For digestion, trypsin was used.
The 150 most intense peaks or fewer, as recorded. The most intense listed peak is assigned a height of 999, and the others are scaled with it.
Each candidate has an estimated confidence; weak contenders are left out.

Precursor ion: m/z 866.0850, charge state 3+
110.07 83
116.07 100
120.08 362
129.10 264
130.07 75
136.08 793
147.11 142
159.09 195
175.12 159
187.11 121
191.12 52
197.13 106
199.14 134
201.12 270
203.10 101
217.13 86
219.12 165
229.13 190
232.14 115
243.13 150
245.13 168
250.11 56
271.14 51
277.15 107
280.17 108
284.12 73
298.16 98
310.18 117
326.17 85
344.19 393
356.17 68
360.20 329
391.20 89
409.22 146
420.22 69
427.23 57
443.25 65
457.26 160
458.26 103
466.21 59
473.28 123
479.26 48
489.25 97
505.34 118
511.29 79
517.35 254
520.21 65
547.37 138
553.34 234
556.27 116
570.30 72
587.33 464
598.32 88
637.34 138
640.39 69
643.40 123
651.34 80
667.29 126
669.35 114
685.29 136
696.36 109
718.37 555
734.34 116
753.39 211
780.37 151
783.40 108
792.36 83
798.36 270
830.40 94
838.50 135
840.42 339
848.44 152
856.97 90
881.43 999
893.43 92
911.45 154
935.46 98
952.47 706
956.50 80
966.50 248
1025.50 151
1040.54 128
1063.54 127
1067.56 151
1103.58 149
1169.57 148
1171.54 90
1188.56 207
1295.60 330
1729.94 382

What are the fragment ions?
120.08 is Imm-F, 136.08 is Imm-Y, 175.12 is y1, 232.14 is y2, 277.15 is YI internal, 360.20 is y4, 391.20 is LNY internal, 473.28 is y5, 520.21 is b5-H2O, 570.30 is y6-NH3, 587.33 is y6, 685.29 is b6, 718.37 is y7, 780.37 is b7-H2O, 798.36 is b7, 881.43 is y8, 893.43 is b8-H2O, 911.45 is b8, 935.46 is y9-NH3, 952.47 is y9, 956.50 is y17++, 1025.50 is b9, 1171.54 is b10-NH3, 1188.56 is b10, 1295.60 is y12

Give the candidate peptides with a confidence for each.
TGSYEFILNYIDDLAYMNIGAGR
Match probability: 99%
Alternatives: -

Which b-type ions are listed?
b6, b7, b8, b9 and b10.

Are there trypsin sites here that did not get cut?
There are none.

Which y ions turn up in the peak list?
y1, y2, y4, y5, y6, y7, y8, y9, y12 and y17.